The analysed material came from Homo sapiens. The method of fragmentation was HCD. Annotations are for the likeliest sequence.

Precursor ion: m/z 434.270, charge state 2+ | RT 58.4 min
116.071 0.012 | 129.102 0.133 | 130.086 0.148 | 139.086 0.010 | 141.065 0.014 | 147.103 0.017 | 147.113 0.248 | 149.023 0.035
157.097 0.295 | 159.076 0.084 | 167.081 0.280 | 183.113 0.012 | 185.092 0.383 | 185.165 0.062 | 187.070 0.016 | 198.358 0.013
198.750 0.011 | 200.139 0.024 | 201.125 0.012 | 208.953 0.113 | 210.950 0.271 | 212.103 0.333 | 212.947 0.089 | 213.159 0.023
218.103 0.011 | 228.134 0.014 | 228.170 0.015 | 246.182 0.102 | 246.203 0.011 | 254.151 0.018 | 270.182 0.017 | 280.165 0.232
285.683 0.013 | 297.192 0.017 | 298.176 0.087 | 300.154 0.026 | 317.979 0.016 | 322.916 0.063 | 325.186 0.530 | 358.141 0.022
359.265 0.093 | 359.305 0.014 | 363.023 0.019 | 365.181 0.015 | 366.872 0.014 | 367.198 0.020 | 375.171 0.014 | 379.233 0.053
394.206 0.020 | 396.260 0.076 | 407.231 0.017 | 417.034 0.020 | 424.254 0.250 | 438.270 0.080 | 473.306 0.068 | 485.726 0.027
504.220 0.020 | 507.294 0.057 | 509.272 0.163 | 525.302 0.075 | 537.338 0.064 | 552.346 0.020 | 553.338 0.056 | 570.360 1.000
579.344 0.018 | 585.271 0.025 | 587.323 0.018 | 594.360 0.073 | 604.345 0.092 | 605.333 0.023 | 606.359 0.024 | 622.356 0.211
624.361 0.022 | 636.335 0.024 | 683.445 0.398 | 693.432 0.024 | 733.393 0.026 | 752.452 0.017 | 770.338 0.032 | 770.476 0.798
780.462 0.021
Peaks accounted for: 129.102 y1-H2O, 130.086 y1-NH3, 147.113 y1, 157.097 a2, 167.081 b2-H2O, 183.113 int(SL-H2O), 185.092 b2, 185.165 int(LV-CO), 200.139 int(NL-CO), 201.125 int(SL), 212.103 int(PN), 213.159 int(LV), 228.134 int(NL), 228.170 y2-H2O, 246.182 y2, 270.182 a3, 280.165 b3-H2O, 285.683 y5++, 298.176 b3, 325.186 int(LPN), 359.265 y3, 424.254 int(PNLV), 438.270 int(LPNL), 473.306 y4, 509.272 b5, 553.338 y5-NH3, 570.360 y5, 594.360 a6, 604.345 b6-H2O, 605.333 b6-NH3, 622.356 b6, 683.445 y6, 770.476 y7
Sequences that fit:
* PSLPNLVK [0.99]
Modifications: none
Calculated mass: 866.5226 Da
From protein: BPI fold-containing family B member 1 (BPIFB1, Q8TDL5)
Precursor neutral mass: 866.525 Da